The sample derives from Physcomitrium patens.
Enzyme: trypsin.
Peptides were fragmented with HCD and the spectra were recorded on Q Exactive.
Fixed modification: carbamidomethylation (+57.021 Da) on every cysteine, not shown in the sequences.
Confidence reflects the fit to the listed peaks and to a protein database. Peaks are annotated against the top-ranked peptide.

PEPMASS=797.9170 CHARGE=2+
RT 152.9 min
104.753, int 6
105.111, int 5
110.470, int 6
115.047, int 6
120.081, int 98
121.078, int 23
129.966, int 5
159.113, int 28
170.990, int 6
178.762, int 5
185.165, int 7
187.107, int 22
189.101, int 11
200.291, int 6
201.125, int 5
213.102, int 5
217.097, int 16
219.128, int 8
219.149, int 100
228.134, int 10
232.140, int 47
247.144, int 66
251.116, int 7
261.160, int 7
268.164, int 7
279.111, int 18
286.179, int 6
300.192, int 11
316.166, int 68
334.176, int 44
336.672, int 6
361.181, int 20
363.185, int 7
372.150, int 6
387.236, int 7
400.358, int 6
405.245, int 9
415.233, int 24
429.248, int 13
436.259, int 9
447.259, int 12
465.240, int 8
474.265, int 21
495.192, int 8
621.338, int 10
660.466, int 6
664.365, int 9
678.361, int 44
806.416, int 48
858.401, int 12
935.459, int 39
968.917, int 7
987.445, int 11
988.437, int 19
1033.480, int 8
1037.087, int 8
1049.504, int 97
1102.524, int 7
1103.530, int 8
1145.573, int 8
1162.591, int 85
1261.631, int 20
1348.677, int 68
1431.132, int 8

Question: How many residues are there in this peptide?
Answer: The peptide is 14 residues long.

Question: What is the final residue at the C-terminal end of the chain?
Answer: R (arginine).

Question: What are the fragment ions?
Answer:
* 232.140 = y2 +GR
* 361.181 = y3 +E
* 474.265 = y4 +L
* 621.338 = y5 +F
* 678.361 = y6 +G
* 806.416 = y7 +Q
* 935.459 = y8 +E
* 1049.504 = y9 +N
* 1162.591 = y10 +L
* 1261.631 = y11 +V
* 1348.677 = y12 +S
* 247.144 = b2 +FV
* 334.176 = b3 +S
* 1145.573 = y10-NH3
* 316.166 = b3-H2O
* 415.233 = b4-H2O
* 1103.530 = b10-H2O
* 219.149 = a2
* 159.113 = VS-CO internal
* 187.107 = VS internal
* 228.134 = LN internal
* 261.160 = FL internal
* 268.164 = VSV-H2O internal
* 286.179 = VSV internal
* 300.192 = SVL internal
* 372.150 = NEQ internal
* 120.081 = imm(F)

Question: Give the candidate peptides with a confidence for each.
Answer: FVSVLNEQGFLEGR, confident, 99%

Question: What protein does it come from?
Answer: ADP,ATP carrier protein (LOC112283995, A0A2K1KEY8), residues 638 to 651 (shared; other genes: 1).

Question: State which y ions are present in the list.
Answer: y2, y3, y4, y5, y6, y7, y8, y9, y10, y11 and y12.